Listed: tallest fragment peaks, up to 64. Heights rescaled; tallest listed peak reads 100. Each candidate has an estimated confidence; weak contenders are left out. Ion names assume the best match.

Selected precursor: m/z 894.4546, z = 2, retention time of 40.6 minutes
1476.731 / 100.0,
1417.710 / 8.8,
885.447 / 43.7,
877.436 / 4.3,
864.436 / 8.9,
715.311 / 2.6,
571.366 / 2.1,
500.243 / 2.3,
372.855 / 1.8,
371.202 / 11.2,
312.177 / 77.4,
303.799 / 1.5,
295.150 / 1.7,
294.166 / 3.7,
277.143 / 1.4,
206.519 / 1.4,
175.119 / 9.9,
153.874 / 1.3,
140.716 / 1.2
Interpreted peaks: y1+ +R = 175.119 | y2+ +H = 312.177 | y12+ = 1417.710 | b3+ +RVD = 371.202 | b4+ +E = 500.243 | b13+ = 1476.731 | y2-H2O+ = 294.166 | y2-NH3+ = 295.150 | prec-H2O++ = 885.447
Putative peptide: RVDEFNLVSSTIDHR - 0.90
Formula: C76H122N24O26
Monoisotopic mass: 1786.8962 Da
Mass error: -0.9 ppm
Matched intensity: 91%
Source protein: Isoform 1 of SNF1-related protein kinase catalytic subunit alpha KIN10 (KIN10, Q38997-1)
Location: 4-18
Observed mass: 1786.895 Da
Residues whose order the peaks leave open: R1-D3, F5-D13

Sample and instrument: In terms of species, the sample is from Arabidopsis thaliana. The peptides result from digestion with trypsin.